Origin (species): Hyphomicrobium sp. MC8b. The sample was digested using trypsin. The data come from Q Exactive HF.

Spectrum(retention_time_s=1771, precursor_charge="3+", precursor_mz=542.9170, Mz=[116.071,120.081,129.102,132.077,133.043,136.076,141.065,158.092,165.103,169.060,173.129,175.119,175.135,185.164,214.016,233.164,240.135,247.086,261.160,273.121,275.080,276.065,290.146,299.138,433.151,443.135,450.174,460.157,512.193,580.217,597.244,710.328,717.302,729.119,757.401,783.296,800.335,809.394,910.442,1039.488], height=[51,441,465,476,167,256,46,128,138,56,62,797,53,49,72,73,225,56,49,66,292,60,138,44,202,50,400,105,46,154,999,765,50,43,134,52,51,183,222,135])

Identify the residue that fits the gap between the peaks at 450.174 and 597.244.
Taking the difference yields 147.070, in agreement with phenylalanine (F), residue mass 147.068.

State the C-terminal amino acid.
Residue: arginine (R).

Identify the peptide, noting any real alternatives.
NC(+57.02)GQKETVIFC(+57.02)DR, probability 99%

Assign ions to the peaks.
120.081 is F immonium, 133.043 is C(cam) immonium, 158.092 is y1-NH3, 175.119 is y1, 233.164 is int. IF-CO, 247.086 is a2, 261.160 is int. IF, 273.121 is y2-NH3, 275.080 is b2, 276.065 is int. C(+57.02)D, 290.146 is y2, 433.151 is y3-NH3, 443.135 is b4-NH3, 450.174 is y3, 460.157 is b4, 580.217 is y4-NH3, 597.244 is y4, 710.328 is y5, 717.302 is b6, 800.335 is b7-H2O, 809.394 is y6, 910.442 is y7, 1039.488 is y8